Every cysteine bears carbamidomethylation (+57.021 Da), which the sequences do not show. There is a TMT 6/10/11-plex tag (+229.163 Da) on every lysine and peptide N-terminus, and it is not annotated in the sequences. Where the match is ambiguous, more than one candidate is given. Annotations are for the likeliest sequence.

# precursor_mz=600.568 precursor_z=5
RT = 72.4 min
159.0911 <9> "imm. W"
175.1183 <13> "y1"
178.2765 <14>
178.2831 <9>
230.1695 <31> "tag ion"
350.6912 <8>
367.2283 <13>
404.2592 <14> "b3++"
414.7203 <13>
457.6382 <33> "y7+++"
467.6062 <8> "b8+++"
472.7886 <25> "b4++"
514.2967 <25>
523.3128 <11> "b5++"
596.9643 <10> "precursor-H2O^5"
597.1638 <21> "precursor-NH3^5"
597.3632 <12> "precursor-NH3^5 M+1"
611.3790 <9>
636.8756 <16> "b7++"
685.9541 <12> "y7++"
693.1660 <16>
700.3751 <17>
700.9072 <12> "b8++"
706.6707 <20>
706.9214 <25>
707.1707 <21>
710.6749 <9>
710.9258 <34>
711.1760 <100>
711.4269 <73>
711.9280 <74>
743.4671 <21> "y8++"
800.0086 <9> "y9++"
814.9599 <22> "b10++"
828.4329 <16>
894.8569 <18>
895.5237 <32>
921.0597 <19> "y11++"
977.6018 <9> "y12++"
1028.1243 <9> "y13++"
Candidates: {"GYKHTLNQIDKVKVWPR": "high"}
Molecular formula: C128[13C]16H232N32[15N]4O32
Calculated mass: 2997.8052 Da
Matched intensity: 37%
Bond coverage: 9 of 16
Source protein: Alpha-2-HS-glycoprotein (AHSG, A0A8C0P2U0)
Location: 55-71
Order taken from the database: G1-K3, K11-P16

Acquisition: Species in the dataset: Canis lupus familiaris and Angiostrongylus vasorum. Recorded for this sample: material: serum; health: healthy; tmt channels: Angiostrongylus vasorum ESP-treated and PBS control, 5 dogs each; extract: post-polymer N-terminal peptides (TAILS). Protein digestion was performed with trypsin. Instrument: Orbitrap Fusion Lumos (fragmentation by HCD).